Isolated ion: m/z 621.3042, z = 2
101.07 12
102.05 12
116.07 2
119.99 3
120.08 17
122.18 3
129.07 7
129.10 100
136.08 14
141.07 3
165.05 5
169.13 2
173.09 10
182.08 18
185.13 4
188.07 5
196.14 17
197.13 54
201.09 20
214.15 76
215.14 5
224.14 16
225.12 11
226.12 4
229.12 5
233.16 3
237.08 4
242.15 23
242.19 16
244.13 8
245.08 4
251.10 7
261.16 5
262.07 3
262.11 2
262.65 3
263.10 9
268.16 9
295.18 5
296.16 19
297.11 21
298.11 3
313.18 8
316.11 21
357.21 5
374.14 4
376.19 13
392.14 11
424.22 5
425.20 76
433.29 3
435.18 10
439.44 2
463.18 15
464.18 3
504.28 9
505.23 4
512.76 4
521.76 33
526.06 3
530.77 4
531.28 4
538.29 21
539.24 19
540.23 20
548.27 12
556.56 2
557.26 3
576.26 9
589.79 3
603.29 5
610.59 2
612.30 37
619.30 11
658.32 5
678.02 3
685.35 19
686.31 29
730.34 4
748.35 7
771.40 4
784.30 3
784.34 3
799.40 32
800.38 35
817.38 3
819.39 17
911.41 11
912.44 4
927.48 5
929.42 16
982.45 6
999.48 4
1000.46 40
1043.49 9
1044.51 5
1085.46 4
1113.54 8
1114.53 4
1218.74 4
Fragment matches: y3 425.20, a2 214.15, y8 1000.46, precursor-H2O^2 612.30, y6 800.38, b9-H2O^2 521.76, b7-H2O 799.40, b6-H2O 686.31, b2 242.15, y2 297.11, int AED 316.11, y4 538.29, int AE 201.09, b5-NH3 540.23, y5 685.35, b5-H2O 539.24, b3-NH3 296.16, y1 182.08, F immonium 120.08, b2-H2O 224.14, int LK 242.19, y7 929.42, int AEDF 463.18, Y immonium 136.08, int DFL 376.19, a1 101.07, E immonium 102.05, y9-H2O^2 548.27, b2-NH3 225.12, y7-H2O 911.41, int EDF 392.14, int AE-CO 173.09, int DF 263.10, b9-NH3 1043.49, int DFLK 504.28, b3 313.18, int KD 244.13, y9 1113.54, y8-H2O 982.45, b3-H2O 295.18, b4-H2O 424.22, int FL 261.16, b9^2 530.77, int ED 245.08, int LA 185.13, int FL-CO 233.16, b5 557.26
Proposed peptides:
1. QLAEDFLKDY 99%
Mods: none | Calculated monoisotopic mass: 1240.5976 Da | Precursor error: -3.0 ppm | Intensity explained: 68% | Protein match: Probable ATP-dependent RNA helicase DDX5 (DDX5, P17844) | Residues: 288-297 | Protein's organism: Homo sapiens | Order not fixed by the main ion series: none

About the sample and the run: The sample was prepared from Homo sapiens. The data were collected using HCD fragmentation.